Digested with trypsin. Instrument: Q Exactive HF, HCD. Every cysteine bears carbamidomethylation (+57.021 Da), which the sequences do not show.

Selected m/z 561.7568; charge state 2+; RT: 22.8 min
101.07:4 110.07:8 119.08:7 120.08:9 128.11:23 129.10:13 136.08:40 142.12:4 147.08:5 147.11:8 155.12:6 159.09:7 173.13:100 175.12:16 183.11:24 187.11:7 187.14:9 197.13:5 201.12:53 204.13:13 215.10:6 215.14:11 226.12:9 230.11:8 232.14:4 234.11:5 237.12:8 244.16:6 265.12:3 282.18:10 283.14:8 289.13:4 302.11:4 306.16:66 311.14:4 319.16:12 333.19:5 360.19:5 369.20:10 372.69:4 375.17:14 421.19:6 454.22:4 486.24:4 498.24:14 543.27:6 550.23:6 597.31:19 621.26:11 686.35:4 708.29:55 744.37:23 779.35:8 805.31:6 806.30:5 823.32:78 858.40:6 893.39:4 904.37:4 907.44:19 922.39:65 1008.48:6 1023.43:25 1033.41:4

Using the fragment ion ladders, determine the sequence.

The precursor has m/z 561.7568 and charge 2+, which gives a neutral mass of 1121.499 Da.

Starting from water plus a proton (19.018), the y series reads from the C-terminus:
y1 175.12: +156.10 = R
y2 306.16: +131.04 = M
y3 421.19: +115.03 = D
y4 550.23: +129.04 = E
y5 621.26: +71.03 = A
y6 708.29: +87.03 = S
y7 823.32: +115.03 = D
y8 922.39: +99.07 = V
y9 1023.43: +101.04 = T
Intact peptide (MH+) less the final y ion: 99.08 = V

Calculated mass 1121.502 Da; matched peptide VTVDSAEDMR.

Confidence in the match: very strong
Explained peaks:
173.13	a2
175.12	y1
183.11	b2-H2O
187.11	VD-CO internal
201.12	b2
215.10	VD internal
282.18	b3-H2O
289.13	y2-NH3
306.16	y2
311.14	y5²⁺
421.19	y3
550.23	y4
621.26	y5
708.29	y6
805.31	y7-H2O
806.30	y7-NH3
823.32	y7
904.37	y8-H2O
922.39	y8
1023.43	y9